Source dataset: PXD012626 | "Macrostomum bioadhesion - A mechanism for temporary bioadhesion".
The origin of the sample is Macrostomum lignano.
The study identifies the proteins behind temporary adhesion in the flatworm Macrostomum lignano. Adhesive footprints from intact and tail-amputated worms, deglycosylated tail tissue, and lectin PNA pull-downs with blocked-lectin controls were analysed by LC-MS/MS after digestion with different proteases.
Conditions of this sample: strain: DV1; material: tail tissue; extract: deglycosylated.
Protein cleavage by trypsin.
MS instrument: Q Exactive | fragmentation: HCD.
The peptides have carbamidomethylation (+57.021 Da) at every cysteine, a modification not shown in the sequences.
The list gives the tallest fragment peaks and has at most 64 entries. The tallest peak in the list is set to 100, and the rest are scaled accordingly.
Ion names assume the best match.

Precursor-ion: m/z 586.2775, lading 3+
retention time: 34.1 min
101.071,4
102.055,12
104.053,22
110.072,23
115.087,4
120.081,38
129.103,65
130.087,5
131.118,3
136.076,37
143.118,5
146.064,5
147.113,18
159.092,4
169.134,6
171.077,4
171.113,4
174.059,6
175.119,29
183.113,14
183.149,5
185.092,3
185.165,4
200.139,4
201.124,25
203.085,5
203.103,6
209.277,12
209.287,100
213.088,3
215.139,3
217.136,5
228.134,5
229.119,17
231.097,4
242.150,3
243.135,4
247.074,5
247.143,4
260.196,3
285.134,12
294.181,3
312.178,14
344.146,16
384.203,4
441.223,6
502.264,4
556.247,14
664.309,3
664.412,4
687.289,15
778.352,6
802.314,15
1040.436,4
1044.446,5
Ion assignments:
y1 +R 175.119
y2 +H 312.178
y3 +E 441.223
y4 +D 556.247
y5 +M 687.289
y6 +D 802.314
y8 +EL 1044.446
b2 +LD 229.119
b3 +D 344.146
a2 201.124
imm(Q) 101.071
imm(E) 102.055
imm(M) 104.053
imm(H) 110.072
Matches: {"LDDLKQELDMDEHR": "99%"}
Mods: none
Elemental formula: C72H117N21O28S
Theoretical neutral mass: 1755.8098 Da
Precursor error: +0.5 ppm
Intensity explained: 33%
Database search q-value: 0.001
Measured neutral mass: 1755.811 Da
Order not fixed by the main ion series: L1-D2, L4-Q6, E7-L8